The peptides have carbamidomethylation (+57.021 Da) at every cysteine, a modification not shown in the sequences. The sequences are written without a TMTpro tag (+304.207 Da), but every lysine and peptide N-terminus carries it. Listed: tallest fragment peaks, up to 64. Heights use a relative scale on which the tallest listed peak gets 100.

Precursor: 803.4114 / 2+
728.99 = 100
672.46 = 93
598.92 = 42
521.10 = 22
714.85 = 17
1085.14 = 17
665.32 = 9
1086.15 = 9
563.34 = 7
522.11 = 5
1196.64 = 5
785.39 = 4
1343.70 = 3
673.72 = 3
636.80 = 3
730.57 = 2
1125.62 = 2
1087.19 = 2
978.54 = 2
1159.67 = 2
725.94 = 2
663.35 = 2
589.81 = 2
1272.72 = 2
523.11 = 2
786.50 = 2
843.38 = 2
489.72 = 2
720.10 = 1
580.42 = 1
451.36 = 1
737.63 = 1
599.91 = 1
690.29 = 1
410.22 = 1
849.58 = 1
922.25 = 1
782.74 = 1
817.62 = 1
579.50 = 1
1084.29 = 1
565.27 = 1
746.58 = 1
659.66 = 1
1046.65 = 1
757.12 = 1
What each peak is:
b8: 1125.62
b9: 1196.64
b10: 1343.70
Best match: TATAAEEFAFLM - strong
Chemical formula: C67[13C]7H113N13[15N]2O22S | Error: +0.1 ppm | Cleavages seen: 3 of 11 | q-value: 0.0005 | From protein: Retinol-binding protein 3 (RBP3, P10745) | Position in protein: 545-556 | Organism: Homo sapiens | Observed mass: 1604.808 Da | Peptide ends: one end was not made by the enzyme

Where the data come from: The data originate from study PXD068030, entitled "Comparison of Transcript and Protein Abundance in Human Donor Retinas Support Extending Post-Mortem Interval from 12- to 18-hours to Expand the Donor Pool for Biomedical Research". The sample was taken from Homo sapiens. Sample conditions: material: retina (macular punch inferior to fovea); mixed in multiplex: post-mortem interval 12 h and 18 h, 7 donors; fraction: high pH fraction 22% acetonitrile. Cleaved with trypsin. The spectra come from Orbitrap Eclipse, and fragmentation was by CID. MS2 resolution: low (0.5 m/z tolerance).